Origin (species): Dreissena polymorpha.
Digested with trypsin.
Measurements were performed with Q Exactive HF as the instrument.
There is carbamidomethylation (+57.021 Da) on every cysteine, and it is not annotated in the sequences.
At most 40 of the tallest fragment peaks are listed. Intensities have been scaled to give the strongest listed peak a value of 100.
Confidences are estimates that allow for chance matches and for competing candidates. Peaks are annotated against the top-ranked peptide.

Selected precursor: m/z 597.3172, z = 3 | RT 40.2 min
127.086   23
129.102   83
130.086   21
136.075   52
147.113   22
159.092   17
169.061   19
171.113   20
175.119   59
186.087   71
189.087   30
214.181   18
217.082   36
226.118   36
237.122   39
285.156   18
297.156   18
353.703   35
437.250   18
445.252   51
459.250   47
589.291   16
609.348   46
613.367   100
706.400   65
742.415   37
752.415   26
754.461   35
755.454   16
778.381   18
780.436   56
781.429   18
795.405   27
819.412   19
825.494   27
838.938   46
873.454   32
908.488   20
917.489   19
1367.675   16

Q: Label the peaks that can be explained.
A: 175.119 = y1; 285.156 = b3; 459.250 = b8^2; 589.291 = b10^2; 613.367 = y5; 742.415 = y6; 780.436 = b7; 838.938 = y14^2; 873.454 = y7; 917.489 = b8

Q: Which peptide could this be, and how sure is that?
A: INGRPIEHMEPEVLR
Match confidence: 99%
Also possible: nothing close

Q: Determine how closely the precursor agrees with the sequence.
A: Calculated m/z 597.3174 implies an error of -0.4 ppm.

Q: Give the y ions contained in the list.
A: y1, y5, y6, y7 and y14.

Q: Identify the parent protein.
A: Small ribosomal subunit protein uS9 (DPMN_006283, A0A9D4MRP1), residues 34 to 48.